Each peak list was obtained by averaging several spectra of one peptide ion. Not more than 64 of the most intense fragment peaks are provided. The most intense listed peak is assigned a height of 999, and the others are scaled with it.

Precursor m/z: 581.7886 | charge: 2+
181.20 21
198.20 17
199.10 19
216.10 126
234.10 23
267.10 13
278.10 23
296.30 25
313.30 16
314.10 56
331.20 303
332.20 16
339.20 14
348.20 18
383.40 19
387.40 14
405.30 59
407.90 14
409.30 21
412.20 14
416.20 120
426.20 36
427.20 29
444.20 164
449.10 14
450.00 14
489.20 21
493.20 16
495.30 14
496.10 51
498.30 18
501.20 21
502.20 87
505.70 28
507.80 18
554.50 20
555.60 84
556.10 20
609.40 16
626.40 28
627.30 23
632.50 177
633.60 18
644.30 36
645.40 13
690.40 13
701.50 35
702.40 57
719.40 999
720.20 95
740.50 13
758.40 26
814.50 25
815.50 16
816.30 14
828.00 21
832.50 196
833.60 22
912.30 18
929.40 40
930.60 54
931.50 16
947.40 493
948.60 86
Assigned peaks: [(719.40, "y7"), (947.40, "y9"), (331.20, "b3"), (832.50, "y8"), (632.50, "y6"), (444.20, "b4"), (216.10, "b2"), (416.20, "a4"), (502.20, "y5-NH3"), (948.60, "y9 13C"), (405.30, "y4"), (702.40, "y7-NH3"), (314.10, "b3-NH3"), (644.30, "b6"), (426.20, "b4-H2O"), (701.50, "y7-H2O"), (626.40, "b6-H2O"), (758.40, "b7"), (814.50, "y8-H2O"), (234.10, "y2"), (833.60, "y8 13C"), (501.20, "y5-H2O"), (633.60, "y6 13C"), (645.40, "b6 13C")]
Suggested sequence: SQDISINGNSK
Match confidence: near certain, 99%
Modified residues: none; Share of listed intensity explained: 77%; Residues whose order the peaks leave open: S1-Q2, G8-N9, S10-K11

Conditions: The biological source of the sample is Schizosaccharomyces pombe. These are CID spectra. The fragment scans are low resolution (about ±0.5 m/z).